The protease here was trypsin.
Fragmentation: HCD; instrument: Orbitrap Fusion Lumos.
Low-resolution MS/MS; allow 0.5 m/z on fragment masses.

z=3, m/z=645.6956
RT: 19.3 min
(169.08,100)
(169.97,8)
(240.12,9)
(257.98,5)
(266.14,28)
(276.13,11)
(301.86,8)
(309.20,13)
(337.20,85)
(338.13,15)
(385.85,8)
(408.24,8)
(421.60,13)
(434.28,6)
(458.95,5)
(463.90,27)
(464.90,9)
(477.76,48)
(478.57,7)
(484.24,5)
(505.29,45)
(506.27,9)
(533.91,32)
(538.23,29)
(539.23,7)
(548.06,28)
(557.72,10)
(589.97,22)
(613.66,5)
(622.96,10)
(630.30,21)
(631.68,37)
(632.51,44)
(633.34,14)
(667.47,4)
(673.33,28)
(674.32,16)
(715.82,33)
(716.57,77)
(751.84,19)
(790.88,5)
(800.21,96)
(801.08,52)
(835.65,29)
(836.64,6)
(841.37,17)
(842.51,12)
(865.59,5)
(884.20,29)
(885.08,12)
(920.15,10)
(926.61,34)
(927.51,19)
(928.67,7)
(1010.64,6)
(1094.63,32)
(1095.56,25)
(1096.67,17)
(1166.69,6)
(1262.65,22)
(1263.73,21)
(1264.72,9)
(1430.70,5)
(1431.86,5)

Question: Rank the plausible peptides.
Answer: PAPAPAPAPAPAPAKPKEEK (0.99)

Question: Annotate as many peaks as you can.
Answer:
169.08,b2+
800.21,y16++
337.20,b4+
477.76,y14+++
505.29,b6+ or b12++
631.68,y12++
926.61,y8+
715.82,y14++
533.91,y16+++
1094.63,y10+
884.20,y18++
835.65,y17++
673.33,b8+
548.06,y10++
266.14,b3+
463.90,y8++
1095.56,y10+ iso1
1262.65,y12+
630.30,y5+
1263.73,y12+ iso1
751.84,y15++
927.51,y8+ iso1
841.37,b10+
674.32,b8+ iso1
421.60,y12+++ or b10++
309.20,a4+
276.13,y2+
622.96,y12-H2O++
301.86,b7++
385.85,b9++
434.28,b5+
1431.86,y14+ iso1
613.66,y19+++
790.88,y16-H2O++
1430.70,y14+
667.47,y13++

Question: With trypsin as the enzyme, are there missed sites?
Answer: Yes: after K17 (1 in all).

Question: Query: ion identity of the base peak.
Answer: The peak at m/z 169.08 belongs to b2+, i.e. the first 2 residues (PA), charge 1+.

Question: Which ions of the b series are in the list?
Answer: b2, b3, b4, b5, b7, b8, b9 and b10.